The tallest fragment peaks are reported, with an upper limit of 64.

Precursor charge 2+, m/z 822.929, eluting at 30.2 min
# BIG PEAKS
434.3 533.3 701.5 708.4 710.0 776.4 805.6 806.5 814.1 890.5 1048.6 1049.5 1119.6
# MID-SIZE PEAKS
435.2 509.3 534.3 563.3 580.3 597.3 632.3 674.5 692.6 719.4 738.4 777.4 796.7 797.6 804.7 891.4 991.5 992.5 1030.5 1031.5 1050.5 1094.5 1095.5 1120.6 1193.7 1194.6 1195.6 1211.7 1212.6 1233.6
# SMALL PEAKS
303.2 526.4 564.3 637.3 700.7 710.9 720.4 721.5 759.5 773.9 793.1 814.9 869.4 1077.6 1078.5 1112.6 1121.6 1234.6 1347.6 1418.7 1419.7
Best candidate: LIANNAGTNGSVVMQR
Match confidence: 0.99
Modified residues: none
Formula: C67H117N23O23S
Backbone bonds with an ion: 13 of 15
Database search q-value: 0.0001
Measured neutral mass: 1643.843 Da
Labelled peaks: y2 at 303.2 | y3 at 434.3 | y4 at 533.3 | y5 at 632.3 | y6 at 719.4 | y7 at 776.4 | y8 at 890.5 | y9 at 991.5 | y10 at 1048.6 | y11 at 1119.6 | y12 at 1233.6 | y13 at 1347.6 | y13++ at 674.5 | y14 at 1418.7 | y14++ at 710.0 | b5 at 526.4 | b6 at 597.3 | b9 at 869.4 | b12 at 1112.6 | b13 at 1211.7 | y7-NH3 at 759.5 | y10-NH3 at 1031.5 | b5-NH3 at 509.3 | b6-NH3 at 580.3 | b7-NH3 at 637.3 | b8-NH3 at 738.4 | b12-H2O at 1094.5 | b12-NH3 at 1095.5 | b13-H2O at 1193.7 | b13-NH3 at 1194.6 | precursor-H2O++ at 814.1 | y3 isotope at 435.2 | y4 isotope at 534.3 | y7 isotope at 777.4 | y8 isotope at 891.4 | y9 isotope at 992.5 | y10 isotope at 1049.5 | y11 isotope at 1120.6 | b13-NH3 isotope at 1195.6 | b13 isotope at 1212.6 | y12 isotope at 1234.6 | y14 isotope at 1419.7

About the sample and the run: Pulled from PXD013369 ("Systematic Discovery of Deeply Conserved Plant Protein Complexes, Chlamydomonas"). organism=Chlamydomonas reinhardtii. Co-fractionation mass spectrometry (CF-MS) of Chlamydomonas reinhardtii native protein extracts, used to find conserved plant protein complexes. Whole-organism extract of strain UTEX 90 was separated by size exclusion and by ion exchange chromatography. An attempted nuclear extract of the cell-wall-less strain UTEX 2337 was separated by size exclusion. Each fraction was analysed by LC-MS/MS. Conditions of this sample: run type: fraction series; material: whole cells; fraction: 50. The proteins were cleaved with trypsin. Which fragmentation method? CID. Fragment masses are of low resolution, good to about 0.5 m/z.